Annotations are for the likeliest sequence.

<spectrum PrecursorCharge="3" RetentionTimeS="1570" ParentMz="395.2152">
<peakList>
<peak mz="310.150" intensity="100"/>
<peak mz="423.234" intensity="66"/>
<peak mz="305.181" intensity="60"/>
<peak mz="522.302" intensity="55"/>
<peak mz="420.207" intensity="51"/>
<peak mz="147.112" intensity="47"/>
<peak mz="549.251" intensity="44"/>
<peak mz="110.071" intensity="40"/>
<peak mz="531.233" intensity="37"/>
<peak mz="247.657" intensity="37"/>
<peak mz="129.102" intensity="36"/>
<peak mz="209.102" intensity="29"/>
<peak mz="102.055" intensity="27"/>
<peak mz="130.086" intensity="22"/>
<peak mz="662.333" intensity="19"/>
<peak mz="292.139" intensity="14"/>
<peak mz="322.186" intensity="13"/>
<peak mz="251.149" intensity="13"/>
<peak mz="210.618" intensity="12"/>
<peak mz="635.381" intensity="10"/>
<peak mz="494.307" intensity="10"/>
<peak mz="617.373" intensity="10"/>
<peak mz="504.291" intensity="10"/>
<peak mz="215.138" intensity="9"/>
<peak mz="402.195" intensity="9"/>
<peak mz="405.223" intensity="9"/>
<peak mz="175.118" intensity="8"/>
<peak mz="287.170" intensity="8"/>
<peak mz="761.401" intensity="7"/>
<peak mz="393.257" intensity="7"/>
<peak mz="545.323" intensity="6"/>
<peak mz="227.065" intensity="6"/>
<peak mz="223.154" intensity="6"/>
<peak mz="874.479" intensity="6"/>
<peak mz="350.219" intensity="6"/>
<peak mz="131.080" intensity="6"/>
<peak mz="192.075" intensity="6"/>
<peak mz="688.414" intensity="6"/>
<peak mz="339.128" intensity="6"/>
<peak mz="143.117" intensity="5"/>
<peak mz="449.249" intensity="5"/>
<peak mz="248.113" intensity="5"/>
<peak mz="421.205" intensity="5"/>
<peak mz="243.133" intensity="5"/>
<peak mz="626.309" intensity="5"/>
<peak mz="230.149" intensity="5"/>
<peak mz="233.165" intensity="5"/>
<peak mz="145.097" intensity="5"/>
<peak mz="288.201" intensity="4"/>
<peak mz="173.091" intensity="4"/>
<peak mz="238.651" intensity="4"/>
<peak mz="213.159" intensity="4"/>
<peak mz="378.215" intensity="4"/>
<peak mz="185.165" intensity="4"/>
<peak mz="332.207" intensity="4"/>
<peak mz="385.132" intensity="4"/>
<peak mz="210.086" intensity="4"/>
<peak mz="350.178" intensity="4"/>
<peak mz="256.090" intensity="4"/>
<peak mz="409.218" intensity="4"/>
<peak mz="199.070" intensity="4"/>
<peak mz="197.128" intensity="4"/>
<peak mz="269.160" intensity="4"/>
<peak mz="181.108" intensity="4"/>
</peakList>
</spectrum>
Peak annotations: 147.112 (y1 +K); 305.181 (y3 +GT); 420.207 (y4 +D); 549.251 (y5 +E); 662.333 (y6 +L); 761.401 (y7 +V); 874.479 (y8 +I); 173.091 (b2 +TA); 310.150 (b3 +H); 423.234 (b4 +I); 522.302 (b5 +V); 635.381 (b6 +L); 129.102 (y1-H2O); 130.086 (y1-NH3); 230.149 (y2-H2O); 287.170 (y3-H2O); 402.195 (y4-H2O); 531.233 (y5-H2O); 292.139 (b3-H2O); 405.223 (b4-H2O); 504.291 (b5-H2O); 617.373 (b6-H2O); 145.097 (a2); 494.307 (a5); 181.108 (internal AH-CO); 185.165 (internal IV-CO); 209.102 (internal AH); 213.159 (internal IV); 215.138 (internal LE-CO); 223.154 (internal HI-CO); 243.133 (internal LE); 251.149 (internal HI); 322.186 (internal AHI); 350.219 (internal HIV); 102.055 (E immonium); 110.071 (H immonium)
First choice: TAHIVLEDGTK (99%)
Modifications: none
Molecular formula: C51H86N14O18
Share of listed intensity explained: 82%
Backbone bonds with an ion: 8 of 10
From protein: Carbamoyl-phosphate synthase [ammonia], mitochondrial (Cps1, Q8C196)
Taxon: Mus musculus
Observed mass: 1182.624 Da
Residues whose order the peaks leave open: T1-A2, G9-T10

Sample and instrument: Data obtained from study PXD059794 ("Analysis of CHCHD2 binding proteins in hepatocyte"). This sample is of Mus musculus origin. The sample: material: primary hepatocytes; genotype: overexpression of human CHCHD2 (adenovirus); extract: co-immunoprecipitation eluate. The protease used was trypsin. Spectra were acquired on Q Exactive HF.